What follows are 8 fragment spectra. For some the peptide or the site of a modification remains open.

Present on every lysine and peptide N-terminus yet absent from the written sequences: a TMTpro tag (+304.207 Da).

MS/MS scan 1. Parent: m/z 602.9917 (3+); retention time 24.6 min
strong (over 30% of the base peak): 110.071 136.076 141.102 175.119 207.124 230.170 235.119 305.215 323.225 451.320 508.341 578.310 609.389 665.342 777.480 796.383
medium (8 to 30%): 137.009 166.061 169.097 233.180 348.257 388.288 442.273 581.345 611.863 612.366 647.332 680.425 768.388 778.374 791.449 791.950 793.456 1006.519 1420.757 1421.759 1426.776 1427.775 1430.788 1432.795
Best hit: TGN(deam)SMPHPATGK
Assignment confidence: fairly confident
Competing matches: nothing close
What each peak is: 796.383 (b5) | 665.342 (b4) | 110.071 (imm(H)) | 777.480 (y5) | 609.389 (y3) | 305.215 (tag ion) | 207.124 (int(PH-28)) | 578.310 (b3) | 235.119 (int(PH)) | 451.320 (y1) | 508.341 (y2) | 141.102 (int(PA-28)) | 647.332 (b4-18) | 768.388 (a5) | 680.425 (y4) | 169.097 (int(PA)) | 778.374 (b5-18)

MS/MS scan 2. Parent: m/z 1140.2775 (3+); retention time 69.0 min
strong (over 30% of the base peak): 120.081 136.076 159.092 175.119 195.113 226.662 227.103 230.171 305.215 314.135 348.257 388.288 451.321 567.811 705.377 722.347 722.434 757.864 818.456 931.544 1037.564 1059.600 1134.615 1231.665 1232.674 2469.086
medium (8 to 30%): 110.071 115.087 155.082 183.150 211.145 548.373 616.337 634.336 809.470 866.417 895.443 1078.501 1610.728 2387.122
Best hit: EAEALLQSM(ox)GLTPESPIVPPPMSPSSK at M+1
Assignment confidence: fairly confident
Competing matches: nothing close
What each peak is: 1232.674 (y9 iso1) | 818.456 (b5) | 722.434 (y4) | 1134.615 (y8) | 1231.665 (y9) | 305.215 (tag ion) | 931.544 (b6) | 705.377 (b4) | 451.321 (y1) | 567.811 (y8^2+) | 1037.564 (y7) | 1059.600 (b7) | 227.103 (int(PE)) | 314.135 (int(PES)) | 195.113 (int(PP)) | 809.470 (y5) | 616.337 (y9^2+) | 211.145 (int(PI)) | 634.336 (b3) | 183.150 (int(PI-28))

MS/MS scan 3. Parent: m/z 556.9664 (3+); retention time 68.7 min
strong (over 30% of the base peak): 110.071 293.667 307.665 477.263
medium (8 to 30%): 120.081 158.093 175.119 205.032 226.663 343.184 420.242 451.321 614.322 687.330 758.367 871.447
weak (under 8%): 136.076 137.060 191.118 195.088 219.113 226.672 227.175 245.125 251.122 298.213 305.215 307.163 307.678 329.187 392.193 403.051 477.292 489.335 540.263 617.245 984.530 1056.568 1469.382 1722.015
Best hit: N(deam)GHALLAFMFSR
Assignment confidence: confident
Competing matches: nothing close
What each peak is: 110.071 (imm(H)) | 307.665 (b3^2+) | 477.263 (b2) | 120.081 (imm(F)) | 343.184 (b4^2+) | 758.367 (y6) | 871.447 (y7) | 175.119 (y1) | 614.322 (b3) | 687.330 (y5) | 420.242 (b1) | 158.093 (y1-17) | 392.193 (y3-17) | 305.215 (tag ion) | 245.125 (y2-17) | 219.113 (int(AF)) | 298.213 (int(ALL)) | 984.530 (y8) | 195.088 (int(GH)) | 227.175 (int(LL)) | 191.118 (int(AF-28)) | 540.263 (y4)

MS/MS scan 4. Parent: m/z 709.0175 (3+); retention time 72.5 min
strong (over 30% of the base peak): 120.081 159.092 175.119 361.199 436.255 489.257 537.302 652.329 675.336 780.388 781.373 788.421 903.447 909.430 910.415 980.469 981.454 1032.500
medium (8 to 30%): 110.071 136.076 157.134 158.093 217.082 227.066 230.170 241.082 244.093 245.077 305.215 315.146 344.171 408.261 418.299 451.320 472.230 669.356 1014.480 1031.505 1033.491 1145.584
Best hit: MTDQEAIQDLWQWR at M+1
Assignment confidence: tentative
Competing matches: MTDQ(deam)EAIQDLWQWR - tentative; MTDQEAIQ(deam)DLWQWR - doubtful
What each peak is (top candidate): 652.329 (b3) | 175.119 (y1) | 436.255 (b1) | 159.092 (imm(W)) | 675.336 (y4) | 788.421 (y5) | 903.447 (y6) | 780.388 (b4) | 537.302 (b2) | 361.199 (y2) | 489.257 (y3) | 980.469 (b6) | 1032.500 (y7 iso1) | 909.430 (b5) | 305.215 (tag ion) | 1031.505 (y7) | 244.093 (int(DQ)) | 158.093 (y1-17) | 315.146 (int(WQ)) | 344.171 (y2-17) | 408.261 (a1) | 1014.480 (y7-17) | 472.230 (y3-17) | 217.082 (int(TD))

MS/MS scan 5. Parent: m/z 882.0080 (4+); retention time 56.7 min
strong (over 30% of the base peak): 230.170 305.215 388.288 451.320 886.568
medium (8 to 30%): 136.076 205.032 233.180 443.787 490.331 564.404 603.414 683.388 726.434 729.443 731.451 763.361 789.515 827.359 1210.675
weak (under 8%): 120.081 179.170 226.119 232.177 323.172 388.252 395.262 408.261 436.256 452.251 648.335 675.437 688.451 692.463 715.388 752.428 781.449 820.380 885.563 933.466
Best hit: MM(ox)EN(deam)GIKPVYVFDGKPPQLK
Assignment confidence: tentative
Competing matches: M(ox)MEN(deam)GIKPVYVFDGKPPQLK - doubtful
These differ only in where the modification sits.
What each peak is (top candidate): 886.568 (y5) | 305.215 (tag ion) | 451.320 (y1) | 763.361 (b4-64) | 789.515 (y4) | 443.787 (y5^2+) | 564.404 (y2) | 827.359 (b4) | 136.076 (imm(Y)) | 603.414 (int(GIK)) | 490.331 (int(GK)) | 688.451 (y7^2+) | 692.463 (y3) | 436.256 (b1) | 323.172 (int(PPQ)) | 226.119 (int(PQ)) | 648.335 (b3-64) | 715.388 (b7^2+) | 933.466 (b6-64) | 120.081 (imm(F)) | 752.428 (int(FDGK)) | 820.380 (b5-64) | 675.437 (y3-17) | 395.262 (y4^2+) | 408.261 (a1)

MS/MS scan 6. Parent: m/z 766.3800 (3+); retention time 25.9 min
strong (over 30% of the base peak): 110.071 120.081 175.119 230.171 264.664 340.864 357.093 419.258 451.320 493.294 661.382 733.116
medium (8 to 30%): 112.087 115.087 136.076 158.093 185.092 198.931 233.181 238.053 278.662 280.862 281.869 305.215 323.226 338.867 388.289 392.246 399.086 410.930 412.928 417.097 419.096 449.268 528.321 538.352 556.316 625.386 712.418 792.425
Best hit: STPAMM(ox)N(deam)GQGSTTSSSK
Assignment confidence: leaning
Competing matches: STPAMM(ox)NGQGSTTSSSK at M+1 - doubtful
A deamidated peptide is hard to tell from a heavier isotope of the unmodified one.
What each peak is (top candidate): 661.382 (b4) | 493.294 (b2) | 451.320 (y1) | 305.215 (tag ion) | 538.352 (y2) | 792.425 (b5) | 625.386 (y3) | 392.246 (b1) | 712.418 (y4)

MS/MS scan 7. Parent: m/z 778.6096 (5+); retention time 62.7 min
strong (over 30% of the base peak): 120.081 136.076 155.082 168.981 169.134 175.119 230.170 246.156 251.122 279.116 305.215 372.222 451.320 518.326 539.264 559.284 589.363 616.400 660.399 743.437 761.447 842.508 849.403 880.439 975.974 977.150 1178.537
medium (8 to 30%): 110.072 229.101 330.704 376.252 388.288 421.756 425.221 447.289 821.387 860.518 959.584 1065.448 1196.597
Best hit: AAAAATVVPPMVGGPPFVGPVGFGPGDRSHLDSPEAR at M+1
Assignment confidence: fairly confident
Competing matches: nothing close
What each peak is: 559.284 (y5) | 743.437 (b6-18) | 175.119 (y1) | 589.363 (b4) | 660.399 (b5) | 120.081 (imm(F)) | 761.447 (b6) | 518.326 (b3) | 246.156 (y2) | 849.403 (y16^2+) | 305.215 (tag ion) | 155.082 (int(GP)) | 975.974 (y19^2+) | 539.264 (int(PPMVGG)) | 977.150 (y29^3+) | 842.508 (b7-18) | 959.584 (b8) | 447.289 (b2) | 229.101 (int(PM)) | 376.252 (b1) | 110.072 (imm(H)) | 425.221 (int(VPPM)) | 860.518 (b7)

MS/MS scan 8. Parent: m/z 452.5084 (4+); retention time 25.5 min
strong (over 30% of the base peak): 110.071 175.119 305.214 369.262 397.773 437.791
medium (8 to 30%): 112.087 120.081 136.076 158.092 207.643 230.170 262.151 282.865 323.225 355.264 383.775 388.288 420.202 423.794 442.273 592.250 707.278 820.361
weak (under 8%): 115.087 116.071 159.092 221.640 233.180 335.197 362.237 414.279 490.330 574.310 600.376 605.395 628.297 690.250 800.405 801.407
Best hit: KHLLN(deam)GDNMR
Assignment confidence: confident
Competing matches: nothing close
What each peak is: 110.071 (imm(H)) | 437.791 (b2^2+) | 305.214 (tag ion) | 369.262 (b1^2+) | 175.119 (y1) | 707.278 (y6) | 592.250 (y5) | 420.202 (y3) | 158.092 (y1-17) | 820.361 (y7) | 112.087 (imm(R-17)) | 690.250 (y6-17)

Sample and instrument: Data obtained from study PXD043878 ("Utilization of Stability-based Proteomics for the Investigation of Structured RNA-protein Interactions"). The origin of the sample is Homo sapiens. Experimental condition: strain: LNCaP; material: nuclear lysate. The protease used was trypsin. Precursors were fragmented using HCD; instrument: Orbitrap Exploris 480.